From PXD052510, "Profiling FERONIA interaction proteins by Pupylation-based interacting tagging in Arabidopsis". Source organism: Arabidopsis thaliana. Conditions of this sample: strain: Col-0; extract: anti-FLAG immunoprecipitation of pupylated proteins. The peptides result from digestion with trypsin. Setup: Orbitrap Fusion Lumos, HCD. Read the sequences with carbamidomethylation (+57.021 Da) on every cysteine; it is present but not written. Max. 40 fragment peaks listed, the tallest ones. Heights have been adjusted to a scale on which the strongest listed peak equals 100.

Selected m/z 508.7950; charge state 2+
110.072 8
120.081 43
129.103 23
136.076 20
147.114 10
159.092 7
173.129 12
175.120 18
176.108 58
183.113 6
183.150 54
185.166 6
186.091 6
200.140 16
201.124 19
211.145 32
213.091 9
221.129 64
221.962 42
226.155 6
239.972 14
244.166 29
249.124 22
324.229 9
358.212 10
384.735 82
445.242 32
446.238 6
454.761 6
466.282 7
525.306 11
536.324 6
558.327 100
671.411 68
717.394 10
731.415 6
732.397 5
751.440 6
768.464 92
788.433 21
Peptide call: FTPLLSNPK 99%
Chemical formula: C48H77N11O13 | Monoisotopic mass: 1015.5702 Da | Error: +5.1 ppm | Intensity explained: 73%
Fragment ions: {"y1": 147.114, "y2": 244.166, "y3": 358.212, "y4": 445.242, "y5": 558.327, "y6": 671.411, "y7": 768.464, "y7(2+)": 384.735, "b2": 249.124, "y1-18": 129.103, "y2-18": 226.155, "y7-17": 751.440, "a2": 221.129, "int. LS-28": 173.129, "int. LS-18": 183.113, "int. PL-28": 183.150, "int. LS": 201.124, "int. PL": 211.145, "int. PLL": 324.229, "int. PLLSN": 525.306, "F immonium": 120.081}